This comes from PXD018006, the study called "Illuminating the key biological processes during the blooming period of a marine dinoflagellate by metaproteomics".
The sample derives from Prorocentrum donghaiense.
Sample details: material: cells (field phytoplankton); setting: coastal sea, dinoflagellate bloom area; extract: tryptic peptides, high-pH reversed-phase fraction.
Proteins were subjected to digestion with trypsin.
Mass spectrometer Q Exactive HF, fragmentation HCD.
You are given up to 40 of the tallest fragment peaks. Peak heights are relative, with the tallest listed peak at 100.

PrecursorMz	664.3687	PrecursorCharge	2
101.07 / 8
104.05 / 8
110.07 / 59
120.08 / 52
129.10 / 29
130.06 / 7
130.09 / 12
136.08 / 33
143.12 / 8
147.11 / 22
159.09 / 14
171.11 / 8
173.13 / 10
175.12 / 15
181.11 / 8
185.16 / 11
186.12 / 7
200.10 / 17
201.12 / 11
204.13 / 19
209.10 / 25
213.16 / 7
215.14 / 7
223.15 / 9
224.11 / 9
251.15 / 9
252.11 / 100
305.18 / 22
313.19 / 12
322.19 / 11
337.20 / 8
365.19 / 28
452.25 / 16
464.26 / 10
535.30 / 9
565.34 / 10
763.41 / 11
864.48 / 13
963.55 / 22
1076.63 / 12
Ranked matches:
1. (carb)-AHIVALDIFTGK (0.85)
Calculated mass: 1326.7296 Da
Mass error: -5.1 ppm
Share of listed intensity explained: 74%
Bond coverage: 9 of 11
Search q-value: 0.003
Annotated peaks: [(110.07, "imm(H)"), (120.08, "imm(F)"), (129.10, "y1-H2O"), (130.09, "y1-NH3"), (143.12, "internal VA-CO"), (147.11, "y1"), (171.11, "internal VA"), (185.16, "internal IV-CO"), (186.12, "y2-H2O"), (204.13, "y2"), (213.16, "internal IV"), (223.15, "internal HI-CO"), (224.11, "a2"), (251.15, "internal HI"), (252.11, "b2"), (305.18, "y3"), (337.20, "a3"), (365.19, "b3"), (452.25, "y4"), (464.26, "b4"), (535.30, "b5"), (565.34, "y5"), (763.41, "b7"), (864.48, "y8"), (963.55, "y9"), (1076.63, "y10")]